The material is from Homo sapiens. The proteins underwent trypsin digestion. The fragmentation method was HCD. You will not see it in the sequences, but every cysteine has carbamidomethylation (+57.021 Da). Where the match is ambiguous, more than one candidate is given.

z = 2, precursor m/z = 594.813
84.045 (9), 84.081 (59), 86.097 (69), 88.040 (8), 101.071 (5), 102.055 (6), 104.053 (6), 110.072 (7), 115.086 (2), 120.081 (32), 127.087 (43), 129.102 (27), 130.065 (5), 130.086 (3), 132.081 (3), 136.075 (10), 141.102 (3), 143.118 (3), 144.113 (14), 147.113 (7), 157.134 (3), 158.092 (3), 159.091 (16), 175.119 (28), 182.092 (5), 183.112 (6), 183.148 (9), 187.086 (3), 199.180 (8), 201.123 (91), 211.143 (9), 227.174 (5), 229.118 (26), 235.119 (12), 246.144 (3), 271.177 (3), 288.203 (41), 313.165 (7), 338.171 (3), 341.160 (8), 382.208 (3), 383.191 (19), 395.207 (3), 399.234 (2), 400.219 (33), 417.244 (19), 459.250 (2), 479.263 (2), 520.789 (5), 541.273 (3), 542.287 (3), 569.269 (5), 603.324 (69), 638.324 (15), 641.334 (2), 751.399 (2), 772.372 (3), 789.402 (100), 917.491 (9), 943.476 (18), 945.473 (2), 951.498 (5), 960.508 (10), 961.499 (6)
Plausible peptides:
1. [+43.0058]-DLKWWELR | moderate
2. DLK[+43.0058]WWELR | very weak
These differ only in where the modification sits.
Source protein: Pro-epidermal growth factor (EGF, P01133)
Protein positions: 1016-1023
What each peak is under the best match:
* 789.402 = y5
* 86.097 = imm(L/I)
* 603.324 = y4
* 84.081 = imm(K-17)
* 288.203 = y2
* 400.219 = b3
* 175.119 = y1
* 417.244 = y3
* 383.191 = b3-17
* 159.091 = imm(W)
* 917.491 = y6
* 84.045 = imm(E-18)
* 88.040 = imm(D)
* 102.055 = imm(E)
* 569.269 = b4-17
* 395.207 = y5^2+
* 158.092 = y1-17
* 382.208 = b3-18
* 271.177 = y2-17
* 772.372 = b5
* 399.234 = y3-18
* 459.250 = y6^2+